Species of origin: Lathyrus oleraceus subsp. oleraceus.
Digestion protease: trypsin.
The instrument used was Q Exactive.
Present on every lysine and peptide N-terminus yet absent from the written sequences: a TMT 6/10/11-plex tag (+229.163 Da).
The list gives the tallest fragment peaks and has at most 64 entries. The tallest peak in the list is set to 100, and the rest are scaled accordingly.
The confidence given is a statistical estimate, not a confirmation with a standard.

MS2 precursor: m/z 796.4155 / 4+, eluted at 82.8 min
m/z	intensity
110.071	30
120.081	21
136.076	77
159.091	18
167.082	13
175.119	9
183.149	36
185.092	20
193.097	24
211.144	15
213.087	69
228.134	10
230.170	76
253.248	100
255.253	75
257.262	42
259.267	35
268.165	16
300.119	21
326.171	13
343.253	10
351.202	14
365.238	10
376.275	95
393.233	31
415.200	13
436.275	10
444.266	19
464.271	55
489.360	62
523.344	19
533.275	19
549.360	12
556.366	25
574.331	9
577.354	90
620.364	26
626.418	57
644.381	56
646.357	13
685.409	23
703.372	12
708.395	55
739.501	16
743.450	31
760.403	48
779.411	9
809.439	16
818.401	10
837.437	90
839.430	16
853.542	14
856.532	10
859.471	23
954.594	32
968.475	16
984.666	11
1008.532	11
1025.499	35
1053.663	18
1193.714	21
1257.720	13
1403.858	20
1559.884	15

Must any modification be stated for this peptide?
Reportable modification: yes; oxidation on M17.

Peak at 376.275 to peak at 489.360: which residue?
Observed difference: 113.085. Matching residue: leucine or isoleucine (L/I). Residue mass: 113.084.

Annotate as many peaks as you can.
- y1, 376.275
- b3, 577.354
- b5, 837.437
- Y immonium, 136.076
- tag ion, 230.170
- int(PD), 213.087
- y2, 489.360
- y3, 626.418
- b4, 708.395
- b2, 464.271
- int(LP-CO), 183.149
- b7, 1025.499
- y6, 954.594
- b1, 393.233
- H immonium, 110.071
- int(DSP), 300.119
- y9-CH4SO, 1193.714
- int(SP), 185.092
- y11-CH4SO, 1403.858
- y7, 1053.663
- int(PIG), 268.165
- y4, 739.501
- b6, 968.475
- a5, 809.439
- int(LP), 211.144
- y5, 853.542
- int(PIGM[+15.9949]), 415.200
- y9, 1257.720
- int(PDL), 326.171
- int(SP-H2O), 167.082
- a3, 549.360
- a1, 365.238
- int(NL), 228.134
- a2, 436.275

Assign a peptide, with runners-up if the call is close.
#1 YALMEMGYDSPDLPIGM[+15.9949]VTNLHLK	99%

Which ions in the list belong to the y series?
y1, y2, y3, y4, y5, y6, y7 and y9.

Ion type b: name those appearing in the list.
b1, b2, b3, b4, b5, b6 and b7.

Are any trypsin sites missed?
No.

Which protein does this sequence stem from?
Poly [ADP-ribose] polymerase (KIW84_074439, A0A9D4VTX5, Pisum sativum), residues 472 to 495.